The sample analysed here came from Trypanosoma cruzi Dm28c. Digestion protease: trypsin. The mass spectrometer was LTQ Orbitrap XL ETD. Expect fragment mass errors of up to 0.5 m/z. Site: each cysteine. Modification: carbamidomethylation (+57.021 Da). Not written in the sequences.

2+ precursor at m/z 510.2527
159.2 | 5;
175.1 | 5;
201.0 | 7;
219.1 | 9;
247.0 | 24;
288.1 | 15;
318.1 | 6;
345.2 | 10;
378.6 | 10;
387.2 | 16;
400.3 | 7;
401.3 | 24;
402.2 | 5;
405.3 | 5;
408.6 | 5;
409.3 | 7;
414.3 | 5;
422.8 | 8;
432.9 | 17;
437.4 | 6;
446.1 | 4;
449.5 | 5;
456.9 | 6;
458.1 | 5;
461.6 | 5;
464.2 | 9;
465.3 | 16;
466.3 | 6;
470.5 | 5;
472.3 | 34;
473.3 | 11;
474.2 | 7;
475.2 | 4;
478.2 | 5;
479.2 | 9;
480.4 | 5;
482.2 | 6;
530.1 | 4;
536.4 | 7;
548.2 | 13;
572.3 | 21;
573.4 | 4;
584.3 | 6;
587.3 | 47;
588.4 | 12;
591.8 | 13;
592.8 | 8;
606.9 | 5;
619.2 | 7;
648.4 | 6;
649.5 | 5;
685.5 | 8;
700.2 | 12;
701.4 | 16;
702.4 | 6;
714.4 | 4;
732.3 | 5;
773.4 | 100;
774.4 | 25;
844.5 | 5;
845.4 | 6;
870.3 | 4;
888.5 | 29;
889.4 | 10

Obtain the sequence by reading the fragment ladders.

With a charge of 2+, the precursor at m/z 510.2527 amounts to 1018.491 Da as a neutral molecule.

y series, read from the C-terminus, starting from water plus a proton (19.018):
y1 175.1: +156.1 = R
y2 288.1: +113.0 = L/I
y3 401.3: +113.2 = L/I
y4 472.3: +71.0 = A
y5 587.3: +115.0 = D
y6 773.4: +186.1 = W
y7 888.5: +115.1 = D
Whole peptide (MH+) minus the last y ion: 131.0 = M

Starting from a proton (1.007), the b series reads from the N-terminus:
b2 247.0: +246.0 = a gap that could be D + M, or F + V, or M(+15.99) + V
b4 548.2: +301.2 = a gap that could be D + W
b5 619.2: +71.0 = A
b6 732.3: +113.1 = L/I
b7 845.4: +113.1 = L/I
What remains between the final b ion and the whole peptide (MH+, less water)? 156.1 = R

This spectrum was matched to MDWDAILR, which has a computed mass of 1018.491 Da. Telling L from I takes more than these masses.

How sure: high
Fragment matches: 159.2 [imm(W)], 175.1 [y1], 219.1 [a2], 247.0 [b2], 288.1 [y2], 387.2 [y6^2], 401.3 [y3], 402.2 [y3 M+1], 472.3 [y4], 473.3 [y4 M+1], 530.1 [b4-H2O], 548.2 [b4], 587.3 [y5], 588.4 [y5 M+1], 619.2 [b5], 732.3 [b6], 773.4 [y6], 774.4 [y6 M+1], 845.4 [b7], 888.5 [y7], 889.4 [y7 M+1]